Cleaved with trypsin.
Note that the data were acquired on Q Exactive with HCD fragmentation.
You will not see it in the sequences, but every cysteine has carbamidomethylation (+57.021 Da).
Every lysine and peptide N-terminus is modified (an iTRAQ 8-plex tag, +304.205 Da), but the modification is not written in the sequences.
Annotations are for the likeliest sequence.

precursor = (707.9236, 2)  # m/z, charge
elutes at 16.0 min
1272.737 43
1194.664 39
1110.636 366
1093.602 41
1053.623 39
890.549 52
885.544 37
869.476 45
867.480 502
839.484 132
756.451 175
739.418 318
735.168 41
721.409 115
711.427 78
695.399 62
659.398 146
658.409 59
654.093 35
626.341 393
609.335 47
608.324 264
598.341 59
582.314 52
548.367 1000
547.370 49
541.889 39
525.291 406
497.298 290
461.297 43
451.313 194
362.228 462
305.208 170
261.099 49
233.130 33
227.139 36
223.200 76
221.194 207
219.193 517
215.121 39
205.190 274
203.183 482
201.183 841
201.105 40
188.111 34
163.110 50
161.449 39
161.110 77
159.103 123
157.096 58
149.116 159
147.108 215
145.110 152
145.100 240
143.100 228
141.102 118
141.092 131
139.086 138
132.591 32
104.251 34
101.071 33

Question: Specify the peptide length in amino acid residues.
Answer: The peptide has 7 residues.

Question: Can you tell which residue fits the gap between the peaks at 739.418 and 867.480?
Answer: The gap amounts to 128.062; the matching residue is glutamine (Q) at residue mass 128.059.

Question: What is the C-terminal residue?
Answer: Lysine [K].

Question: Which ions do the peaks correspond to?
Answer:
ion	m/z
immonium Q	101.07
tag ion	305.21
b(1)	362.23
y(1)	451.31
a(2)	497.30
b(2)	525.29
y(2)	548.37
a(3)	598.34
b(3)-H2O	608.32
b(3)	626.34
y(3)-H2O	658.41
y(3)-NH3	659.40
a(4)	711.43
b(4)-H2O	721.41
b(4)	739.42
a(5)	839.48
b(5)	867.48
y(5)	890.55
y(6)	1053.62

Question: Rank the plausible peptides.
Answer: GYTLQPK [90%]

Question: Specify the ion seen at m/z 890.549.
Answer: That's y(5) at m/z 890.549, in other words the last 5 residues (TLQPK), charge 1+.